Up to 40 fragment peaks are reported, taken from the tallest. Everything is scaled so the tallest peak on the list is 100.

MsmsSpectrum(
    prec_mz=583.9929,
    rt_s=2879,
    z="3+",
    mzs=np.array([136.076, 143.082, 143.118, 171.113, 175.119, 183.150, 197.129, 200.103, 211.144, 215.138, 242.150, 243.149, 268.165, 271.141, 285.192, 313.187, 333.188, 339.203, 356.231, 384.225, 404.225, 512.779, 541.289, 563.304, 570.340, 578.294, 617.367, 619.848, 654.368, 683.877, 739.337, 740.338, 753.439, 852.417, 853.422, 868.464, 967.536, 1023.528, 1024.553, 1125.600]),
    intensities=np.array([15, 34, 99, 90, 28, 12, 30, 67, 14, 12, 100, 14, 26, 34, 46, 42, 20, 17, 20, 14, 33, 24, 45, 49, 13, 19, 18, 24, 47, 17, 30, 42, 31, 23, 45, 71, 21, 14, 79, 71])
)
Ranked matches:
  GLAAAGALTGVDVLHAGTR: 0.99
Molecular formula: C75H128N24O24
Calculated mass: 1748.9533 Da
Error: +2.0 ppm
Matched intensity: 79%
Bond coverage: 15 of 18
Protein: Phosphoribosylamine--glycine ligase (purD, Q0RBA0)
Location: 339-357
Order taken from the database: G1-L2, G6-A7, G17-T18
Labelled peaks: b3 (242.150), a2 (143.118), b2 (171.113), y10 (1024.553), y8 (868.464), y11 (1125.600), int AAG (200.103), y11++ (563.304), y6 (654.368), a4 (285.192), y5 (541.289), b4 (313.187), int AAAG (271.141), int AA (143.082), y4 (404.225), y7 (753.439), int LT-H2O (197.129), y1 (175.119), y10++ (512.779), y12++ (619.848), y9 (967.536), a5 (356.231), y3 (333.188), y14++ (683.877), b5 (384.225), int LT (215.138)

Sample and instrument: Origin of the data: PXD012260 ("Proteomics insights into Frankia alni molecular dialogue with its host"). Material from Frankia alni ACN14a was analysed. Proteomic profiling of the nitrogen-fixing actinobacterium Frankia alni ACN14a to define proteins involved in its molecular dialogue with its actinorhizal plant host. Sample details: strain: ACN14a. The digest was prepared with trypsin. Instrument | Q Exactive.